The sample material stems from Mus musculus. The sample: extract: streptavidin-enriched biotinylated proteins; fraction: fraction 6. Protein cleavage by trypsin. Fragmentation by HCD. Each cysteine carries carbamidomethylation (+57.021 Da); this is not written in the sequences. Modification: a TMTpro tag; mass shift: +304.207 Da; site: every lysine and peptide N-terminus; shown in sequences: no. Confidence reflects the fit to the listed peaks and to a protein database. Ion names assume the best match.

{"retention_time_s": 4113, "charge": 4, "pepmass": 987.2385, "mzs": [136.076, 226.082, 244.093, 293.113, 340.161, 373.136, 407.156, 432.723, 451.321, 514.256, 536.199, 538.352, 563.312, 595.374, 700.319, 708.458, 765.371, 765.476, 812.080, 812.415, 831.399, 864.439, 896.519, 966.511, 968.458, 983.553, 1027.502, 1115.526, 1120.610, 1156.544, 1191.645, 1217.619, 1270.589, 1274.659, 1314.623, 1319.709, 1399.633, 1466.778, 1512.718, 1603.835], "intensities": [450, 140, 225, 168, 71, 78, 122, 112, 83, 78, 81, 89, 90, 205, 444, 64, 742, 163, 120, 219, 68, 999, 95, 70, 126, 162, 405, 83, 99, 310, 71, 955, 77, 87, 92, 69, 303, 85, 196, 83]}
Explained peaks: imm Y at 136.076, internal EN-H2O at 226.082, internal EN at 244.093, internal YE at 293.113, internal PGGQ at 340.161, internal ENE at 373.136, internal YEN at 407.156, y1+ at 451.321, internal YENE at 536.199, y2+ at 538.352, b3+ at 563.312, y3+ at 595.374, y4+ at 708.458, b5+ at 765.371, y5+ at 765.476, y20+++ at 812.080, y20+++ isotope at 812.415, b6+ at 864.439, y6+ at 896.519, y15++ at 966.511, y7+ at 983.553, b7+ at 1027.502, y8+ at 1120.610, b8+ at 1156.544, y9+ at 1191.645, y20++ at 1217.619, b9+ at 1270.589, y10+ at 1319.709, b10+ at 1399.633, y11+ at 1466.778, b11+ at 1512.718, y12+ at 1603.835
Shortlist:
- SGNSDVYENEIPGGQYTNLHFQAHSMGLGSK - near certain
PTMs: only the fixed ones; Chemical formula: C159[13C]14H263N43[15N]4O56S; Intensity explained: 87%; Backbone bonds with an ion: 21 of 30; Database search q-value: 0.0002; Order taken from the database: S1-N3, S4-D5, P12-Y16, T17-L19